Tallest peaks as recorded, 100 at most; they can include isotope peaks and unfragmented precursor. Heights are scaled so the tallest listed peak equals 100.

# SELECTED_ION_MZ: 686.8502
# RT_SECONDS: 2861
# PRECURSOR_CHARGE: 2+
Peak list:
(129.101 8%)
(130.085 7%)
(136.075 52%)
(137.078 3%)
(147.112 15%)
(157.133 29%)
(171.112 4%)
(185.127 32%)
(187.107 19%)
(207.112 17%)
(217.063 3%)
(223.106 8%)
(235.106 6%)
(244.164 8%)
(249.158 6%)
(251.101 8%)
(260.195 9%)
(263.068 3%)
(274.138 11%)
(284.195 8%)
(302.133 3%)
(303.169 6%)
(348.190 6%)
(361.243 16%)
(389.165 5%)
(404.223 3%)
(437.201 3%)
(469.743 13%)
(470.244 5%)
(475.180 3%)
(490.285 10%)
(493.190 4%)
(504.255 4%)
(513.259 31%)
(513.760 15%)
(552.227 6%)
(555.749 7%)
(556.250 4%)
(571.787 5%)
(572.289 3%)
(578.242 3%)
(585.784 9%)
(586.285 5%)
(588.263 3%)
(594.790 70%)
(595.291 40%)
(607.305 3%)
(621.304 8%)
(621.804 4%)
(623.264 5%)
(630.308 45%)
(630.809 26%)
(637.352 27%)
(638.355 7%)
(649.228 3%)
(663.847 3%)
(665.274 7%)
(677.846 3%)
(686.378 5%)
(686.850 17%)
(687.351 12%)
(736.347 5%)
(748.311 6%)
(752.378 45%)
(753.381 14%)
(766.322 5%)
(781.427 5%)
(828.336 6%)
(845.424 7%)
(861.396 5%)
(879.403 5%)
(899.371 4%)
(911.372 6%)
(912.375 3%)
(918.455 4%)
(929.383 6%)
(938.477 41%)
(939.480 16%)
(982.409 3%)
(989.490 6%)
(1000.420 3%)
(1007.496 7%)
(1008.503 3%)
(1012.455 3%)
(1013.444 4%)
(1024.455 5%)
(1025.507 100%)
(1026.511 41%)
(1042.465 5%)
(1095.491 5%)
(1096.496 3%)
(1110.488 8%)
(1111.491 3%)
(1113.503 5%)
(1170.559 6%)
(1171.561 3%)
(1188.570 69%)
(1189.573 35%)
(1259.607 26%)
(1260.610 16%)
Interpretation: IAYSK(+58.01)DFETLK (likely)
Observed mass: 1371.686 Da
Matched peaks:
129.101,y_1-H2O
130.085,y_1-NH3
136.075,immonium Y
137.078,immonium Y 13C
147.112,y_1
157.133,a_2
185.127,b_2
207.112,int AY-CO
223.106,int YS-CO
235.106,int AY
251.101,int YS
260.195,y_2
274.138,int SK(+58.01)
302.133,int K(+58.01)D
348.190,b_3
361.243,y_3
389.165,int SK(+58.01)D
437.201,int YSK(+58.01)
469.743,y_7^2
470.244,y_7^2 13C
490.285,y_4
493.190,int DFET
504.255,y_8-H2O^2
513.259,y_8^2
513.760,y_8^2 13C
552.227,int YSK(+58.01)D
578.242,int K(+58.01)DFE
585.784,y_9-H2O^2
586.285,y_9-H2O^2 13C
594.790,y_9^2
595.291,y_9^2 13C
621.304,y_10-H2O^2
621.804,y_10-H2O^2 13C
630.308,y_10^2
630.809,y_10^2 13C
637.352,y_5
638.355,y_5 13C
677.846,precursor-H2O^2
686.850,precursor^2
687.351,precursor^2 13C
736.347,b_6
752.378,y_6
753.381,y_6 13C
938.477,y_7
939.480,y_7 13C
1007.496,y_8-H2O
1008.503,y_8-H2O 13C
1012.455,b_8
1025.507,y_8
1026.511,y_8 13C
1095.491,b_9-H2O
1096.496,b_9-H2O 13C
1113.503,b_9
1170.559,y_9-H2O
1171.561,y_9-H2O 13C
1188.570,y_9
1189.573,y_9 13C
1259.607,y_10
1260.610,y_10 13C

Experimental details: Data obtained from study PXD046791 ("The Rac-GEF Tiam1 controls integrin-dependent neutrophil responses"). Source species: Mus musculus. Sample details: material: neutrophils; treatment: fMLP; bait GST-Rac1-G15A; extract: GST-Rac1-G15A pull-down, high-pH reversed-phase fractions. Digested with trypsin. Recorded with HCD fragmentation (instrument: Orbitrap Fusion Lumos).